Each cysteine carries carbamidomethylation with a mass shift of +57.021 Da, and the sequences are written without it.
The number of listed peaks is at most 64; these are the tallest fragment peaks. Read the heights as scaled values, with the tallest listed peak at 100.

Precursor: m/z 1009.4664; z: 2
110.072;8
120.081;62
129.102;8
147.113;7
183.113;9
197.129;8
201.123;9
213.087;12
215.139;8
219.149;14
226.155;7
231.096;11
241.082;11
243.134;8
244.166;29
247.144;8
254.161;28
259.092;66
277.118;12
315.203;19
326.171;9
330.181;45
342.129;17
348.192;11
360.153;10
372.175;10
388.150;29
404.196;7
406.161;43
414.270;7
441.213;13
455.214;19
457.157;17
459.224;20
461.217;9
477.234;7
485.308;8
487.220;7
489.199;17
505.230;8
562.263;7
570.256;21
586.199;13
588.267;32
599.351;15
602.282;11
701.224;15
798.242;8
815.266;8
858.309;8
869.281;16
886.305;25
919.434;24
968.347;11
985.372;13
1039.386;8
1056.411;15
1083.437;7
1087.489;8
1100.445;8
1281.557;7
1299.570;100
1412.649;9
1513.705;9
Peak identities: {"y1 +K": 147.11, "y2 +P": 244.17, "y3 +A": 315.20, "y4 +V": 414.27, "y5 +A": 485.31, "y6 +N": 599.35, "y10": 1087.49, "y12 +PD": 1299.57, "y13 +I": 1412.65, "y14 +T": 1513.71, "b2 +EE": 259.09, "b3 +F": 406.16, "b4 +V": 505.23, "y1-H2O": 129.10, "y2-H2O": 226.16, "y12-H2O": 1281.56, "b2-H2O": 241.08, "b3-H2O": 388.15, "b4-H2O": 487.22, "b5-H2O": 588.27, "a2": 231.10, "a4": 477.23, "internal-VT-H2O": 183.11, "internal-TI-H2O": 197.13, "internal-VT": 201.12, "internal-PD": 213.09, "internal-TI": 215.14, "internal-FV-CO": 219.15, "internal-FV": 247.14, "internal-EF": 277.12, "internal-IPD": 326.17, "internal-FVT-H2O": 330.18, "internal-PDE": 342.13, "internal-FVT": 348.19, "internal-IPDE": 455.21, "internal-PDED": 457.16, "internal-PDEDE": 586.20, "internal-PDEDEN(+0.98)": 701.22, "imm F": 120.08}
Potential peptides:
1. EEFVTIPDEDEN(+0.98)NAVAPK [0.40]

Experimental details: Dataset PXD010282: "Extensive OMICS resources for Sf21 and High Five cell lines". Species listed for the study: Spodoptera frugiperda and Trichoplusia ni. Experimental condition: strain: Sf21; material: cells; extract: tryptic peptides, high pH reversed-phase prefractionated; method: MaxQuant Andromeda peak list, HCD FTMS. Cleavage enzyme: trypsin. Multiply charged fragments may be listed at their singly charged m/z, since the data were charge-deconvoluted.